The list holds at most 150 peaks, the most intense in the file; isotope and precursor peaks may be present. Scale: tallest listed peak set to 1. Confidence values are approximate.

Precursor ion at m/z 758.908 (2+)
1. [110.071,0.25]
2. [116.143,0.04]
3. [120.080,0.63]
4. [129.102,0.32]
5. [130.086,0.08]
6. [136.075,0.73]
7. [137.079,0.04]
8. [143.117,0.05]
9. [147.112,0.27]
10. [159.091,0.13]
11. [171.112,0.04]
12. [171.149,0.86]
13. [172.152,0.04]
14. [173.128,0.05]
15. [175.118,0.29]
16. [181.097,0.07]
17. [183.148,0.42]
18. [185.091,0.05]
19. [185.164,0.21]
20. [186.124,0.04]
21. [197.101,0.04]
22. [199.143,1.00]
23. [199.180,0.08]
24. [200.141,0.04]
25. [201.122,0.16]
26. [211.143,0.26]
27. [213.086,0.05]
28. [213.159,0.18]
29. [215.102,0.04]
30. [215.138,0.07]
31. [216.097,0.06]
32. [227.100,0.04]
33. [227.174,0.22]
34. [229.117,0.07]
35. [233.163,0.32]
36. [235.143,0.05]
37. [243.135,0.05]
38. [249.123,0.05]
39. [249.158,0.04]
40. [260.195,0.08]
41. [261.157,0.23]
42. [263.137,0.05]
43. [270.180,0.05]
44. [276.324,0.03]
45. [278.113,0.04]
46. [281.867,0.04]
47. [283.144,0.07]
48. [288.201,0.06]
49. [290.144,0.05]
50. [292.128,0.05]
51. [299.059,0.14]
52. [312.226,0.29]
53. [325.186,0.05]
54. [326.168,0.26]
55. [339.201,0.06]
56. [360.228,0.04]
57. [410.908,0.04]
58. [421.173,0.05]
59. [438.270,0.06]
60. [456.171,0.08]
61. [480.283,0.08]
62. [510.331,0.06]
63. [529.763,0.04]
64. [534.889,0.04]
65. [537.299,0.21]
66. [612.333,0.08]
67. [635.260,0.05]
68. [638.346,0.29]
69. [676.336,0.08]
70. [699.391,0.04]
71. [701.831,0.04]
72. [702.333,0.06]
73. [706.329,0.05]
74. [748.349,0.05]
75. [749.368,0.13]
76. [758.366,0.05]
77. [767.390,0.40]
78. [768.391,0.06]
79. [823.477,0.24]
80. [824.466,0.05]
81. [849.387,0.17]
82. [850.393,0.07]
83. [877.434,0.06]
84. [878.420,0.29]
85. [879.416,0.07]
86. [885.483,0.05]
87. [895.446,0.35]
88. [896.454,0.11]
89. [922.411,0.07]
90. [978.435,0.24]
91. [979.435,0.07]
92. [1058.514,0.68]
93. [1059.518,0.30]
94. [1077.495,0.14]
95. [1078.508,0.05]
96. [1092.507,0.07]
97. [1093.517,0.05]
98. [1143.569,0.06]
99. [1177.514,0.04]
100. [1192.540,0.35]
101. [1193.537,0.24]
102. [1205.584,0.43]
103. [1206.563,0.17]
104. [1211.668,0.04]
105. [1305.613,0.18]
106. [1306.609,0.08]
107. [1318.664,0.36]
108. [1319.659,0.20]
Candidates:
1. VVLFYQETGGYLK - near certain
Molecular formula: C73H109N15O20 | Matched intensity: 59% | Cleavages seen: 10 of 12 | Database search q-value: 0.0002 | Measured neutral mass: 1515.801 Da
Peak annotations: 147.112 (y1) | 260.195 (y2) | 480.283 (y4) | 537.299 (y5) | 638.346 (y6) | 767.390 (y7) | 895.446 (y8) | 1058.514 (y9) | 529.763 (y9++) | 1205.584 (y10) | 1318.664 (y11) | 199.143 (b2) | 312.226 (b3) | 129.102 (y1-H2O) | 130.086 (y1-NH3) | 749.368 (y7-H2O) | 877.434 (y8-H2O) | 878.420 (y8-NH3) | 171.149 (a2) | 185.164 (VL-CO internal) | 213.159 (VL internal) | 216.097 (TGG internal) | 233.163 (LF-CO internal) | 261.157 (LF internal) | 278.113 (GGY internal) | 292.128 (YQ internal) | 360.228 (VLF internal) | 421.173 (YQE internal) | 120.080 (immonium F) | 136.075 (immonium Y) | 137.079 (immonium Y isotope) | 172.152 (a2 isotope) | 768.391 (y7 isotope) | 879.416 (y8-NH3 isotope) | 896.454 (y8 isotope) | 1059.518 (y9 isotope) | 1319.659 (y11 isotope)

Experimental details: The origin of the sample is Mytilus edulis. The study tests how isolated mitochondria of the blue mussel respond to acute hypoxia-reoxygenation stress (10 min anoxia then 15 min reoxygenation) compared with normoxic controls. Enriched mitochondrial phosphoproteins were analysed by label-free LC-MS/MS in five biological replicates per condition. Sample details: material: digestive gland mitochondria; extract: phosphoprotein enrichment; treatment: normoxic control. Proteolytic enzyme: trypsin. Mass spectrometer: Q Exactive.